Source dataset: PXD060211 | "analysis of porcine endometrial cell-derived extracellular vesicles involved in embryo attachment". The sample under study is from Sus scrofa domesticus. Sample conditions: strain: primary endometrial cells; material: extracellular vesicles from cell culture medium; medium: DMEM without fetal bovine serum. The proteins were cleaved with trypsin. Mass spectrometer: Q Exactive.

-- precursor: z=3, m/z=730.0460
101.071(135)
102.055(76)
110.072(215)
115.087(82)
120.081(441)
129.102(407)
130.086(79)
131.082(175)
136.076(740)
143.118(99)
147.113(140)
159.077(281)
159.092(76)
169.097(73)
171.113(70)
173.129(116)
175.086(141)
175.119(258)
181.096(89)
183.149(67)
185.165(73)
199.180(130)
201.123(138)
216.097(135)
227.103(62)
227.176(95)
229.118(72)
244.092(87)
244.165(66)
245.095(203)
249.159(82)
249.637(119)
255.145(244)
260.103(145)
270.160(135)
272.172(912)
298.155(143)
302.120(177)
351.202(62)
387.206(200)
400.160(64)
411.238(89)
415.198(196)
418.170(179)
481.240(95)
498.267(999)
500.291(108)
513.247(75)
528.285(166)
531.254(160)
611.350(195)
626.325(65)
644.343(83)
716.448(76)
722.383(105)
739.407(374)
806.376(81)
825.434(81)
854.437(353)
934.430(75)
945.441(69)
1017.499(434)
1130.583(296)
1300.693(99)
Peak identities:
- 175.119: y1 +R
- 272.172: y2 +P
- 498.267: y4 +PE
- 249.637: y4++
- 611.350: y5 +L
- 739.407: y6 +Q
- 854.437: y7 +D
- 1017.499: y8 +Y
- 1130.583: y9 +L
- 1300.693: y11 +GL
- 159.077: b2 +SA
- 216.097: b3 +G
- 418.170: b4 +W[Oxidation]
- 531.254: b5 +I
- 644.343: b6 +I
- 945.441: b9 +PM[Oxidation]G
- 255.145: y2-NH3
- 481.240: y4-NH3
- 722.383: y6-NH3
- 400.160: b4-H2O
- 513.247: b5-H2O
- 626.325: b6-H2O
- 131.082: a2
- 143.118: GL-CO internal
- 171.113: GL internal
- 199.180: II-CO internal
- 227.103: PE internal
- 227.176: II internal
- 244.092: DQ internal
- 245.095: PM[Oxidation] internal
- 260.103: GW[Oxidation] internal
- 415.198: IPM[Oxidation]G internal
- 528.285: PM[Oxidation]GLL internal
- 101.071: Imm-Q
- 102.055: Imm-E
- 136.076: Imm-Y
- 159.092: Imm-W
Shortlist:
  SAGW[Oxidation]IIPM[Oxidation]GLLYDQLPEPR: probable, 90%
PTMs: oxidation on W4 and oxidation on M8
Formula: C100H154N24O29S
Precursor mass error: +5.8 ppm
Backbone bonds with an ion: 15 of 18
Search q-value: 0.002
Neutral mass: 2187.116 Da